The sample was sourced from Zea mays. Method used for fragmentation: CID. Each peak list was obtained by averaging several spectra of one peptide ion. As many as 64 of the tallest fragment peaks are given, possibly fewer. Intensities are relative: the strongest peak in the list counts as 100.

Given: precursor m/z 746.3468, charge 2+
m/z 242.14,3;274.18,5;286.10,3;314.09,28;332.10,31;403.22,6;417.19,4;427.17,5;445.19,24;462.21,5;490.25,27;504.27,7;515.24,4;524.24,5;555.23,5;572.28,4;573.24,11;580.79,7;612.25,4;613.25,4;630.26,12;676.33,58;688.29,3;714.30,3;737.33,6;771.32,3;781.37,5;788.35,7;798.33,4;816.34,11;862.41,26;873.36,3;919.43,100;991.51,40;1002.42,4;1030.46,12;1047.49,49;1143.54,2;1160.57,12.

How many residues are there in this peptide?
It has 12 residues.

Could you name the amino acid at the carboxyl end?
Arginine (R).

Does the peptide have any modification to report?
Modifications to report: none.

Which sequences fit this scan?
DSELQGWWSEVR (firm, 99%)

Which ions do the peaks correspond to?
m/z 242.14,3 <LQ internal>;274.18,5 <y2>;286.10,3 <?>;314.09,28 <b3-H2O>;332.10,31 <b3>;403.22,6 <y3>;417.19,4 <a4>;427.17,5 <b4-H2O>;445.19,24 <b4>;462.21,5 <?>;490.25,27 <y4>;504.27,7 <?>;515.24,4 <y8-H2O++>;524.24,5 <y8++>;555.23,5 <b5-H2O>;572.28,4 <y9-NH3++>;573.24,11 <b5>;580.79,7 <y9++>;612.25,4 <b6-H2O>;613.25,4 <?>;630.26,12 <b6>;676.33,58 <y5>;688.29,3 <?>;714.30,3 <?>;737.33,6 <precursor-H2O++>;771.32,3 <?>;781.37,5 <?>;788.35,7 <a7>;798.33,4 <b7-H2O>;816.34,11 <b7>;862.41,26 <y6>;873.36,3 <?>;919.43,100 <y7>;991.51,40 <?>;1002.42,4 <b8>;1030.46,12 <y8-NH3>;1047.49,49 <y8>;1143.54,2 <y9-NH3>;1160.57,12 <y9>.